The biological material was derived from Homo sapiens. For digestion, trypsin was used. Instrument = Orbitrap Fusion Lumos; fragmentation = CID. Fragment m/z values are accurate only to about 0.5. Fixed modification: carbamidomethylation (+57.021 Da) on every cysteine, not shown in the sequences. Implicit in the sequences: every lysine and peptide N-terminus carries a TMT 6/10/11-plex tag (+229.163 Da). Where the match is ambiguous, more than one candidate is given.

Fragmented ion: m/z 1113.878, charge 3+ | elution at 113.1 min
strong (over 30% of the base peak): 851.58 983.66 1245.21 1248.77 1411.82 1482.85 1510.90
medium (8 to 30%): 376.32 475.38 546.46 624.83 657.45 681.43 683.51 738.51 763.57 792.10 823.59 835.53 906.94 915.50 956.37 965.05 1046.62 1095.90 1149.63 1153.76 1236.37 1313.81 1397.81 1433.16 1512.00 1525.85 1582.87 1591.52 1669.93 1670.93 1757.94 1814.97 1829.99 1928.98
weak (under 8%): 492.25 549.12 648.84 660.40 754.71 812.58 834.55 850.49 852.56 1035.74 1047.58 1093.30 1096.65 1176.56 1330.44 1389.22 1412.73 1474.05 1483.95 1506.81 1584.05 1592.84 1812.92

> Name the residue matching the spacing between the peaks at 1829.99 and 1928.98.
Observed 98.99, residue mass 99.07, matched to valine (V).

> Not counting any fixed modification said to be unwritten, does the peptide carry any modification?
No modifications to list.

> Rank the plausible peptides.
SSYNGLPSNVYVCSGPDCGLGNEHAVK
Conf.: very strong, 99%

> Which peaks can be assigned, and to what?
| m/z | ion |
|---|---|
| 851.58 | b6+ |
| 1245.21 | y21++ |
| 1510.90 | b12+ |
| 1482.85 | b26++ |
| 1248.77 | b10+ |
| 1411.82 | b11+ |
| 983.66 | y7+ |
| 738.51 | b5+ |
| 1582.87 | y13+ |
| 792.10 | y13++ |
| 657.45 | y10++ |
| 1046.62 | y17++ |
| 1829.99 | y15+ |
| 823.59 | a6+ |
| 376.32 | y1+ or a2+ |
| 1525.85 | y12+ |
| 915.50 | y15++ |
| 683.51 | y4+ |
| 835.53 | y14++ |
| 1669.93 | y14+ |
| 965.05 | y16++ |
| 1095.90 | y18++ |
| 546.46 | y3+ |
| 1313.81 | y10+ |
| 1149.63 | b9+ |
| 1757.94 | b14+ |
| 1433.16 | b25++ |
| 1397.81 | b24++ |
| 475.38 | y2+ |
| 1236.37 | y21-H2O++ |
| 1814.97 | b15+ |
| 1153.76 | y9+ |
| 1512.00 | b12+ M+1 |
| 1928.98 | y16+ |
| 681.43 | b4+ |
| 812.58 | y5+ |
| 1812.92 | y15-NH3+ |
| 1584.05 | y13+ M+1 |
| 492.25 | y7++ |
| 852.56 | b6+ M+1 |
| 549.12 | y8++ |
| 834.55 | b6-NH3+ |
| 1330.44 | y23++ |
| 1035.74 | b8+ |
| 1412.73 | b11+ M+1 |

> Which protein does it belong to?
Rab proteins geranylgeranyltransferase component A 2 (CHML, P26374), residues 565 to 591.

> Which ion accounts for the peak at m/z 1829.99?
m/z 1829.99: y15+, the last 15 residues (CSGPDCGLGNEHAVK), charge 1+.

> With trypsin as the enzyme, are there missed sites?
Missed sites: 0.